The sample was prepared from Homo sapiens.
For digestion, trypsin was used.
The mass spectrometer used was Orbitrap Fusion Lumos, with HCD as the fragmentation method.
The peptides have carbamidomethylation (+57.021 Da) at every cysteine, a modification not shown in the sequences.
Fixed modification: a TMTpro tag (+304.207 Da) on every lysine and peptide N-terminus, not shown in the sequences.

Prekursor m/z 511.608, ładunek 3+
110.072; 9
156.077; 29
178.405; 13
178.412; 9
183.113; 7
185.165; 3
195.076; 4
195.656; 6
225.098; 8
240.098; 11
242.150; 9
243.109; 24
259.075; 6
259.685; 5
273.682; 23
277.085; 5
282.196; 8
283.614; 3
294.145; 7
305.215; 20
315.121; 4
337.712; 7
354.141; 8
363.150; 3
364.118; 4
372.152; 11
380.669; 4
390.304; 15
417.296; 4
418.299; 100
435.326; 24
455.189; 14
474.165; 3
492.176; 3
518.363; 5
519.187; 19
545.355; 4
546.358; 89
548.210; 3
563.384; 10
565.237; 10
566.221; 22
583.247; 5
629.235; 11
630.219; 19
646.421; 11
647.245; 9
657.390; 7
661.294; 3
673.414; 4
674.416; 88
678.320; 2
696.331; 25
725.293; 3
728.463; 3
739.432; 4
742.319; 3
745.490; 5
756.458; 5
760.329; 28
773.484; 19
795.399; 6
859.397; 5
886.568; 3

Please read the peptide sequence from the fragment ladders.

Precursor at m/z 511.608 and 3+, hence neutral mass 1531.802 Da.

The y series goes from the C-terminus, and its starting value is water plus a proton (19.018):
y1 156.077: +137.059 = H
y2 243.109: +87.032 = S
y3 372.152: +129.043 = E
y4 519.187: +147.035 = M(+15.99)
y5 647.245: +128.058 = Q
y6 760.329: +113.084 = L/I
y7 859.397: +99.068 = V
From the last y ion up to MH+: 673.41 = a gap, left open

b series (read from the N-terminus; start 1.007, a proton):
b1 418.299: +417.292 = L/I with the terminal +304.21
b2 546.358: +128.059 = Q
b3 674.416: +128.058 = Q
b4 773.484: +99.068 = V
b5 886.568: +113.084 = L/I

matched_peptide = LQQVLQM(+15.99)ESH; calculated_mass = 1531.799 Da. The ladders do not distinguish L from I.

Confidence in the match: near certain
Annotation:
- y(1), 156.077
- y(2), 243.109
- y(3), 372.152
- y(4), 519.187
- y(5), 647.245
- y(6), 760.329
- y(6)++, 380.669
- y(7), 859.397
- b(1), 418.299
- b(2), 546.358
- b(3), 674.416
- b(4), 773.484
- b(5), 886.568
- y(2)-H2O, 225.098
- y(3)-H2O, 354.141
- y(4)-CH4SO, 455.189
- y(5)-CH4SO, 583.247
- y(5)-H2O, 629.235
- y(5)-NH3, 630.219
- y(5)-H2O++, 315.121
- y(6)-CH4SO, 696.331
- y(6)-H2O, 742.319
- y(7)-CH4SO, 795.399
- b(3)-NH3, 657.390
- b(4)-NH3, 756.458
- a(1), 390.304
- a(2), 518.363
- a(3), 646.421
- a(4), 745.490
- internal-LQ, 242.150
- internal-M(+15.99)E-H2O, 259.075
- internal-M(+15.99)E, 277.085
- internal-M(+15.99)ES, 364.118
- internal-QM(+15.99)ES, 492.176
- imm H, 110.072
- cleaved tag, 305.215